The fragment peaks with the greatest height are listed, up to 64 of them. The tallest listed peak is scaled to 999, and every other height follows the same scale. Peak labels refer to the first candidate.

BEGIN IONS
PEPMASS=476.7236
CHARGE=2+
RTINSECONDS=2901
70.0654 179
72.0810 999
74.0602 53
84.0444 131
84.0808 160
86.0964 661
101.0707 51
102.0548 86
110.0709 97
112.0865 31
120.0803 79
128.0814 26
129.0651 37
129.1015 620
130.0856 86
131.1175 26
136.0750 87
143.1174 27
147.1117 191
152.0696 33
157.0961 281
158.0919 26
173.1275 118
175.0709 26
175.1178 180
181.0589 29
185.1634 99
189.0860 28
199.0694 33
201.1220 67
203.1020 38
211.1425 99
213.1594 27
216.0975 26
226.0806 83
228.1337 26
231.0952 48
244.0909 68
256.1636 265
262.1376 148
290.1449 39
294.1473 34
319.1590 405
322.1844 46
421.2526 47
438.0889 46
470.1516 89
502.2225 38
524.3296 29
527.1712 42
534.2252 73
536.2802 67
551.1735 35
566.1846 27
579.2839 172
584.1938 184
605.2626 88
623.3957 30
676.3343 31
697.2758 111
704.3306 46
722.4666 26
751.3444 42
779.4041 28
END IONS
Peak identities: [(147.1117, "y1 +K"), (262.1376, "y2 +D"), (319.1590, "y3 +G"), (470.1516, "y4 +C[Trioxidation]"), (527.1712, "y5 +G"), (584.1938, "y6 +G"), (697.2758, "y7 +L"), (157.0961, "b2 +GV"), (256.1636, "b3 +V"), (130.0856, "y1-NH3"), (566.1846, "y6-H2O"), (129.1015, "a2"), (185.1634, "int. VL-CO"), (213.1594, "int. VL"), (228.1337, "int. LGG"), (72.0810, "immonium V"), (84.0808, "immonium K-NH3"), (86.0964, "immonium L/I")]
Assignment: GVVLGGC[Trioxidation]GDK [90%]
Mass error: -0.5 ppm | Intensity explained: 62% | Order not shown by the fragments: G1-V2

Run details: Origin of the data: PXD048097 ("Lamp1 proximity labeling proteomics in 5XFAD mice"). Sample origin: Mus musculus. Sample details: treatment: proximity labeling with Lamp1 bait. Enzyme used for proteolysis: trypsin. Instrument = Q Exactive; fragmentation = HCD.